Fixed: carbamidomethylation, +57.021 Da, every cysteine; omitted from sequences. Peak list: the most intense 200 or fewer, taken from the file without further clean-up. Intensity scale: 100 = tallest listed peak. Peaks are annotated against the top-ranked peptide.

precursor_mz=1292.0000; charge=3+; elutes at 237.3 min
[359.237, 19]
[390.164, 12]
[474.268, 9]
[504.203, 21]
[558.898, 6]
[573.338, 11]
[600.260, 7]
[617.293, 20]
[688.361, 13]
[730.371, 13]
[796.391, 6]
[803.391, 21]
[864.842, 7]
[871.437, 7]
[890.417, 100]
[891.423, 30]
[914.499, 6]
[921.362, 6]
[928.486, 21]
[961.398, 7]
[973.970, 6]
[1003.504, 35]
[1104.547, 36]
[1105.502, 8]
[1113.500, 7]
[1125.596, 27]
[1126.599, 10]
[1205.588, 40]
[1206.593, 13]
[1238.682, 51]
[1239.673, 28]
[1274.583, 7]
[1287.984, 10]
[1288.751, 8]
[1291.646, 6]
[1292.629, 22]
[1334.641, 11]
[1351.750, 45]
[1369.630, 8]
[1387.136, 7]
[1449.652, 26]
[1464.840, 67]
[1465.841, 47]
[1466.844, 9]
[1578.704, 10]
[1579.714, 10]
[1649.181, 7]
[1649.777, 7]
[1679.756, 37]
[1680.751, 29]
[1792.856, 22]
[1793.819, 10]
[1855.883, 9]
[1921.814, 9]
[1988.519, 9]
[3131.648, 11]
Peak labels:
359.237: y3
390.164: int(PYE)
474.268: y4
573.338: y5
617.293: int(PYENL)
688.361: y6
730.371: int(PYENLL)
803.391: y7
890.417: y8
891.423: y8 13C
1003.504: y9
1104.547: y10
1205.588: y11
1206.593: y11 13C
1238.682: b11
1334.641: y12
1351.750: b12
1449.652: y13
1464.840: b13
1465.841: b13 13C
1466.844: b13 13C2
1578.704: y14
1579.714: y14 13C
1679.756: y15
1680.751: y15 13C
1792.856: y16
Best candidate: LIPSSLVDHLYLLPYENLLTEDETTISDDVDIAR as its M+1 isotope
Confidence in the match: 85%
Other possibilities: none of these (15%)
Modified residues: none | Matched intensity: 70% | Bonds covered: 17 of 33 | Protein match: Nuclear pore complex protein Nup160 (NUP160, Q12769) | Protein's organism: Homo sapiens | Observed mass: 3872.978 Da (M+1 peak) | Residues whose order the peaks leave open: L1-Y11, P14-L18, I32-R34

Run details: In terms of species, the sample is from Homo sapiens. Recorded for this sample: material: cultured cells; medium: RPMI 1640 with 10% fetal calf serum. Fragmentation by HCD.